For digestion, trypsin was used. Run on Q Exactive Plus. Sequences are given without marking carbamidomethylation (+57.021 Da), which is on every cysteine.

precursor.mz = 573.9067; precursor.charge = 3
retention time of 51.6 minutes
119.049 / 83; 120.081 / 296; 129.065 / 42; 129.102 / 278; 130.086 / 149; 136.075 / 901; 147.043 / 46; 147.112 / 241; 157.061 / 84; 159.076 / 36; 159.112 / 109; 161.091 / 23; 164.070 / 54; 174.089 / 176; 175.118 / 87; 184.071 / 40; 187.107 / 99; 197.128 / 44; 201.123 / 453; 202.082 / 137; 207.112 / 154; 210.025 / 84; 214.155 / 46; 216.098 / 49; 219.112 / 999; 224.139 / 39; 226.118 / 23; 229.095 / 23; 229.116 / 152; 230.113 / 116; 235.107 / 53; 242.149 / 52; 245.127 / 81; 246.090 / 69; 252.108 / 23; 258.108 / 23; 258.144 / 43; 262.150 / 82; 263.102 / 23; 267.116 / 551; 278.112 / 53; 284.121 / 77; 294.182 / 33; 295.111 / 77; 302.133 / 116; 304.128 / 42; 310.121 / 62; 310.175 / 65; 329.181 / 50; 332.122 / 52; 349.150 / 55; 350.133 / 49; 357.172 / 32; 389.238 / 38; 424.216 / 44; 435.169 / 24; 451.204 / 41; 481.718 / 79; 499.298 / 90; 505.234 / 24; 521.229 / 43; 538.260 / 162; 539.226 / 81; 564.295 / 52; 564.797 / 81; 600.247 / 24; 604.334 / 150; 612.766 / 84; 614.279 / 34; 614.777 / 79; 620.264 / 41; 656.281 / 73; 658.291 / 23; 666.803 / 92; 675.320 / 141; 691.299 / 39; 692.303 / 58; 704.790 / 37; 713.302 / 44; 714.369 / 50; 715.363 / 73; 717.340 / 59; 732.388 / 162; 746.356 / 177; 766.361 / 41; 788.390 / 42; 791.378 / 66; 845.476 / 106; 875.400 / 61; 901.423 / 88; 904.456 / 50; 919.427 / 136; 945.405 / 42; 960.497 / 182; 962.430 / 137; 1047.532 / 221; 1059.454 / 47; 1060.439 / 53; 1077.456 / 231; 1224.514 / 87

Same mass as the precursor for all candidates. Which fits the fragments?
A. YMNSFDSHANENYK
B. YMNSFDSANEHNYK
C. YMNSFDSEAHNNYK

The answer is YMNSFDSEAHNNYK, option C. Tally of matched b and y ions: 13 for A, 13 for B and 15 for C.

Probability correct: 99%
Annotation: 120.081 Imm-F, 129.102 y1-H2O, 130.086 y1-NH3, 136.075 Imm-Y, 147.112 y1, 267.116 a2, 295.111 b2, 310.175 y2, 332.122 internal SFD-H2O, 349.150 internal NSF, 350.133 internal SFD, 424.216 y3, 481.718 y8(2+), 521.229 y4-NH3, 538.260 y4, 612.766 y10(2+), 656.281 y11(2+), 658.291 y5-NH3, 675.320 y5, 704.790 y12-NH3(2+), 713.302 y12(2+), 746.356 y6, 875.400 y7, 945.405 y8-NH3, 962.430 y8, 1059.454 y9-H2O, 1060.439 y9-NH3, 1077.456 y9, 1224.514 y10
Looks chimeric with: VSDIQSQLEK, charge 2, m/z 573.80; its peaks: 187.107 b2, 302.133 b3, 389.238 y3, 732.388 y6, 845.476 y7, 960.497 y8, 1047.532 y9